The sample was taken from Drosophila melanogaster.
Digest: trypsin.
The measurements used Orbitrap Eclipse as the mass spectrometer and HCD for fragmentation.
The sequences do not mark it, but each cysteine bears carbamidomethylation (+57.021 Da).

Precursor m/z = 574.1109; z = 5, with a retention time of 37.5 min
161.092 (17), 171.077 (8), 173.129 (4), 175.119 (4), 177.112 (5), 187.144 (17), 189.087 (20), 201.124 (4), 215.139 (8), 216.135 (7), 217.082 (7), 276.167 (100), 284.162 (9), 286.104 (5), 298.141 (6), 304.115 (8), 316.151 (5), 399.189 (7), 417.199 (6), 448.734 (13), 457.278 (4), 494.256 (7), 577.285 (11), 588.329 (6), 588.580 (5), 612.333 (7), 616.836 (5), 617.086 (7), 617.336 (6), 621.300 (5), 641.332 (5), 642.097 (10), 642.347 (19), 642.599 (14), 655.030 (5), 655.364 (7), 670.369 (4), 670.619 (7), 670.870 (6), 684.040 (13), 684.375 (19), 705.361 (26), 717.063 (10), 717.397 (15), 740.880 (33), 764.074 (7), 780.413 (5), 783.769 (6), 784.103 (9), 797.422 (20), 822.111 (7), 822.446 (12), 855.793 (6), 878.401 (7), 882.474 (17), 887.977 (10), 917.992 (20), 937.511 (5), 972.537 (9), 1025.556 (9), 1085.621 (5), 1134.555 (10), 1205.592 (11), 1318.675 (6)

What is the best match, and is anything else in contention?
STLTDSLVSKAGIIAGAKAGETRFTDTR - 99%

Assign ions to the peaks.
a2 = 161.092 | b2-18 = 171.077 | internal-SL-28 = 173.129 | y1 = 175.119 | internal-TL-28 = 187.144 | b2 = 189.087 | internal-SL = 201.124 | internal-TL = 215.139 | internal-SK = 216.135 | internal-TD = 217.082 | y2 = 276.167 | b3-18 = 284.162 | internal-TDS-18 = 286.104 | internal-DSL-18 = 298.141 | internal-TDS = 304.115 | internal-DSL = 316.151 | internal-LTDS = 417.199 | y7^2 = 448.734 | y14^3 = 494.256 | y10^2 = 577.285 | y18^3 = 612.333 | y5-18 = 621.300 | y11^2 = 641.332 | y19^3 = 655.030 | y19^3 13C = 655.364 | y20^3 = 684.040 | y20^3 13C = 684.375 | y13^2 = 705.361 | y21^3 = 717.063 | y21^3 13C = 717.397 | y14^2 = 740.880 | y23^3 = 783.769 | y23^3 13C = 784.103 | y15^2 = 797.422 | y24^3 = 822.111 | y24^3 13C = 822.446 | y25^3 = 855.793 | y17^2 = 882.474 | y18^2 = 917.992 | y20^2 = 1025.556